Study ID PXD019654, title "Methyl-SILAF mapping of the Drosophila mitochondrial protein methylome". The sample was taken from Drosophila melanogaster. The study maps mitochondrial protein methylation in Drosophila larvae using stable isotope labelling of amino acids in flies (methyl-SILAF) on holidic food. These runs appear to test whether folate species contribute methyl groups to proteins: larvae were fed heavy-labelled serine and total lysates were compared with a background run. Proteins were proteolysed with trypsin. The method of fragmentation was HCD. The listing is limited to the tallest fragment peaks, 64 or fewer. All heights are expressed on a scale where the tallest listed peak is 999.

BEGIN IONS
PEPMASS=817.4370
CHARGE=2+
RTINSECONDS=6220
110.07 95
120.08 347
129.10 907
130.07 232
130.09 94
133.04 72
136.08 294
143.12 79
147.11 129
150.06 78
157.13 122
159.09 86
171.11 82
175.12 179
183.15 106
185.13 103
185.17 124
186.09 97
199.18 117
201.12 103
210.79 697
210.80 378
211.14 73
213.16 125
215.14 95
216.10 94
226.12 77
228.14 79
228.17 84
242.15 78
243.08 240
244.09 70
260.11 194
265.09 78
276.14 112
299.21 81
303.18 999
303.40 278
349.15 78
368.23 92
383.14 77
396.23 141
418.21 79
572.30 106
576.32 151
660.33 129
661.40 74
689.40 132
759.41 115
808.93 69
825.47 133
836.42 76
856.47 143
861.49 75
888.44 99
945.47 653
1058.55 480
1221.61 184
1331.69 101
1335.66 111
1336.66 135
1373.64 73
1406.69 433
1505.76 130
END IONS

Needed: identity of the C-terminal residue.
Arginine (R).

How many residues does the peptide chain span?
Length: 14 residues.

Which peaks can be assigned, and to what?
175.12 y1
303.18 y2
418.21 y3
660.33 y5
759.41 y6
888.44 y7
945.47 y8
1058.55 y9
1221.61 y10
1335.66 y11
1406.69 y12
1505.76 y13
228.17 b2
299.21 b3
576.32 b5
689.40 b6
1331.69 b12
211.14 b2-NH3
396.23 b4-NH3
808.93 parent-NH3++
143.12 internal-VA-CO
171.11 internal-VA
185.17 internal-VL-CO
186.09 internal-AN
213.16 internal-VL
216.10 internal-DQ-CO
244.09 internal-DQ
349.15 internal-ANY
136.08 immonium Y
1336.66 y11 isotope

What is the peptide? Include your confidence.
KVANYLGEVLEDQR
Certainty: secure

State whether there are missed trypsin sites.
1: after K1.